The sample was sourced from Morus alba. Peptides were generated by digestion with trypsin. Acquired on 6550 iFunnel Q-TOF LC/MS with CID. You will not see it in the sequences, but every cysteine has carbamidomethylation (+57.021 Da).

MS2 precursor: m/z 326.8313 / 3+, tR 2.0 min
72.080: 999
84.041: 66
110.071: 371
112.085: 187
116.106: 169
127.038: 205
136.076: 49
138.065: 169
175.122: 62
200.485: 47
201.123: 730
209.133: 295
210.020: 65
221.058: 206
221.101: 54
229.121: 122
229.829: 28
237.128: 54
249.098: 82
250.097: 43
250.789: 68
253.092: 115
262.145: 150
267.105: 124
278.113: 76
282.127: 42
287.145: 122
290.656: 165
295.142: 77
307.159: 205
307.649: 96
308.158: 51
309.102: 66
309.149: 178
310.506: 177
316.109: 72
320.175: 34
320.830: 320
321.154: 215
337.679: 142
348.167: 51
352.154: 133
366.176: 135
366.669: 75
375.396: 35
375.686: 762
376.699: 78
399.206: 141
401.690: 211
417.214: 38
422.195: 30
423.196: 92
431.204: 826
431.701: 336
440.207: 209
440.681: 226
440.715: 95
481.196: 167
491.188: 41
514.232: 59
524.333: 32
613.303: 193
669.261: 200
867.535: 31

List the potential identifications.
VEHVDHSR
Probability correct: 99%
Next best: none found

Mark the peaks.
72.080 [immonium V], 110.071 [immonium H], 112.085 [immonium R-NH3], 175.122 [y1], 201.123 [a2], 229.121 [b2], 253.092 [int(DH)], 307.159 [y5++], 320.830 [parent-H2O+++], 321.154 [parent-NH3+++], 348.167 [b3-H2O], 366.176 [b3], 375.686 [y6++], 399.206 [y3], 431.204 [y7-H2O++], 431.701 [y7-NH3++], 440.207 [y7++], 514.232 [y4], 613.303 [y5]